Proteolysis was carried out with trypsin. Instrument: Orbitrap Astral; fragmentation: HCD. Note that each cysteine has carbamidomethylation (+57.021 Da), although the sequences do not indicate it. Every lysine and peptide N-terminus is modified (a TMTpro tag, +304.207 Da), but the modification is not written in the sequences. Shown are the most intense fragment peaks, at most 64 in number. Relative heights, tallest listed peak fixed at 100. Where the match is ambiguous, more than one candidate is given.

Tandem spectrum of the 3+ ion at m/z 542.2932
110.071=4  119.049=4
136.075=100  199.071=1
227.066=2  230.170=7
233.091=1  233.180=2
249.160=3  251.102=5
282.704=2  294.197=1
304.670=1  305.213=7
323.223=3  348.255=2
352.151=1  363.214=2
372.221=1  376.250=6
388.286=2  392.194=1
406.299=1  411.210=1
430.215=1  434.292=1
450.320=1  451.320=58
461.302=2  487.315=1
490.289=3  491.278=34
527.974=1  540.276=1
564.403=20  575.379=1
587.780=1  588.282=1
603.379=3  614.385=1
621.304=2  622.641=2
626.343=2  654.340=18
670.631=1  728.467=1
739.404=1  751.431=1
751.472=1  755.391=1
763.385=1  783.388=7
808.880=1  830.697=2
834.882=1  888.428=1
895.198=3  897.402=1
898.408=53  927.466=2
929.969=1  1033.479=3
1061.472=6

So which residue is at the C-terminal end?
K (lysine).

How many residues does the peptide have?
8 amino acid residues.

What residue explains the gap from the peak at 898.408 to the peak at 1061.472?
The match is tyrosine (Y): gap 163.064, residue mass 163.063.

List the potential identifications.
ADYEDYIK (99%)

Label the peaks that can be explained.
m/z 136.075: imm. Y
m/z 451.320: y1
m/z 898.408: b5
m/z 491.278: b2
m/z 564.403: y2
m/z 654.340: b3
m/z 783.388: b4
m/z 305.213: tag ion
m/z 1061.472: b6
m/z 376.250: b1
m/z 1033.479: a6
m/z 348.255: a1
m/z 282.704: y2^2+
m/z 626.343: a3
m/z 434.292: y1-NH3
m/z 755.391: a4

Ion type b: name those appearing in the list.
b1, b2, b3, b4, b5 and b6.

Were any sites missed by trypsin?
None were missed.